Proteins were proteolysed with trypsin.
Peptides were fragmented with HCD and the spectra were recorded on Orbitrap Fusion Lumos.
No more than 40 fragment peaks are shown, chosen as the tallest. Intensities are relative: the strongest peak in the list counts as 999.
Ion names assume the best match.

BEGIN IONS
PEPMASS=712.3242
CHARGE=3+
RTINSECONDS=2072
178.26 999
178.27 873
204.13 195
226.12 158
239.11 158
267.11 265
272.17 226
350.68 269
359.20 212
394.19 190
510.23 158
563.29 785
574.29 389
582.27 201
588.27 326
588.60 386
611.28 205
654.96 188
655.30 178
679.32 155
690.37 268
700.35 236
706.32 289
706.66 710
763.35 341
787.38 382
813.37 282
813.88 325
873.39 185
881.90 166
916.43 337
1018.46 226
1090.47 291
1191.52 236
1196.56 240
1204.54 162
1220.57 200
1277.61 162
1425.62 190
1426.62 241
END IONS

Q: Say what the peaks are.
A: y(5)+ = 563.29, precursor-NH3+++ = 706.66, y(7)+ = 787.38, y(8)+ = 916.43, y(14)++ isotope = 813.88, y(9)+ = 1090.47, precursor-H2O+++ = 706.32, y(14)++ = 813.37, y(6)++ = 350.68, internal EH = 267.11, y(12)+ isotope = 1426.62, y(10)+ = 1191.52, y(6)+ = 700.35, y(2)+ = 272.17, y(3)+ = 359.20, b(6)+ = 611.28, y(12)+ = 1425.62, y(7)++ = 394.19, y(17)+++ = 654.96, y(15)-NH3++ = 873.39, y(15)++ = 881.90, b(5)+ = 510.23, b(3)-H2O+ = 226.12, internal HT = 239.11

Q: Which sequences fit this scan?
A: ATAEHTVSFTC[+71.0371]ESHGFSPR (0.90)